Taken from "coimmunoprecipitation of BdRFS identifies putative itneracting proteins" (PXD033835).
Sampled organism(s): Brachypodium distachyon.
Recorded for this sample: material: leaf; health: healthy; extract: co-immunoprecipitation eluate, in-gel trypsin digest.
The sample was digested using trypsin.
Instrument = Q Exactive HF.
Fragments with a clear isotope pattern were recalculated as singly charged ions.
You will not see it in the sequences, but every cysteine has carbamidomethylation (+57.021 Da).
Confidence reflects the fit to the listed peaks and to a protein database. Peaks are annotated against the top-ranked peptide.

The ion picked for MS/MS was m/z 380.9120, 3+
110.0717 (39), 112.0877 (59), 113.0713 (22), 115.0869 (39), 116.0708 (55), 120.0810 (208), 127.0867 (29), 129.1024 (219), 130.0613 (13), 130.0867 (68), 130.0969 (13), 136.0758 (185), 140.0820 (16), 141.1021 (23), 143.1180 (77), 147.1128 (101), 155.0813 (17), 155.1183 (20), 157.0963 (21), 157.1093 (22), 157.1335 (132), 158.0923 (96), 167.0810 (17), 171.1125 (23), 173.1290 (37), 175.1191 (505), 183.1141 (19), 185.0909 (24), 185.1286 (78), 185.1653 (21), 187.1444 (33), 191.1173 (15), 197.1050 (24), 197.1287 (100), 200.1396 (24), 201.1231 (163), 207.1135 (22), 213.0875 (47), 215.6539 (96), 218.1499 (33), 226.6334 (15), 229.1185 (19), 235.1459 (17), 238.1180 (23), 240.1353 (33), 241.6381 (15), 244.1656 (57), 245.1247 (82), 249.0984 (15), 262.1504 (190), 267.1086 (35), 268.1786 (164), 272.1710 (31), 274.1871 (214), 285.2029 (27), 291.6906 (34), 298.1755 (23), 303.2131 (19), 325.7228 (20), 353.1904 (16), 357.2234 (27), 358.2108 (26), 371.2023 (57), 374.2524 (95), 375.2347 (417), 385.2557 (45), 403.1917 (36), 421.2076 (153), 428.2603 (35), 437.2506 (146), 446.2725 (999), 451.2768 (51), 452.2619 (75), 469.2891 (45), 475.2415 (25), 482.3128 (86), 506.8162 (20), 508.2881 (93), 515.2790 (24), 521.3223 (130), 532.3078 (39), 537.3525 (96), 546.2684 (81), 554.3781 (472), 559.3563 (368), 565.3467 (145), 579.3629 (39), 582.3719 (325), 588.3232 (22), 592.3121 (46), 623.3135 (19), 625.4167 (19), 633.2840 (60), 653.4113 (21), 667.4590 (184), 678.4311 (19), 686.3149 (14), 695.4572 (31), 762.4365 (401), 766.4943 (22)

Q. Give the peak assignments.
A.
175.1191 y1 +R
262.1504 y2 +S
375.2347 y3 +L
446.2725 y4 +A
559.3563 y5 +L
506.8162 y9^2
285.2029 b2 +KR
469.2891 b4 +PS
235.1459 b4^2
582.3719 b5 +I
291.6906 b5^2
695.4572 b6 +L
766.4943 b7 +A
157.1093 y1-H2O
158.0923 y1-NH3
245.1247 y2-NH3
357.2234 y3-H2O
358.2108 y3-NH3
428.2603 y4-H2O
268.1786 b2-NH3
451.2768 b4-H2O
452.2619 b4-NH3
226.6334 b4-NH3^2
565.3467 b5-NH3
678.4311 b6-NH3
554.3781 a5
667.4590 a6
157.0963 internal-PS-CO
157.1335 internal-LA-CO
167.0810 internal-PS-H2O
173.1290 internal-SI-CO
183.1141 internal-SI-H2O
185.0909 internal-PS
185.1286 internal-LA
201.1231 internal-SI
298.1755 internal-PSI
112.0877 Imm-R-NH3

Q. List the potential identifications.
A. KRPSILALSR
Reliability: 99%

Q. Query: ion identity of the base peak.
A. m/z 446.2725 = y4; the last 4 residues (ALSR), charge 1+.

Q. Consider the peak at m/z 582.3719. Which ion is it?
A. m/z: 582.3719 | Ion: b5 | Description: the first 5 residues (KRPSI), charge 1+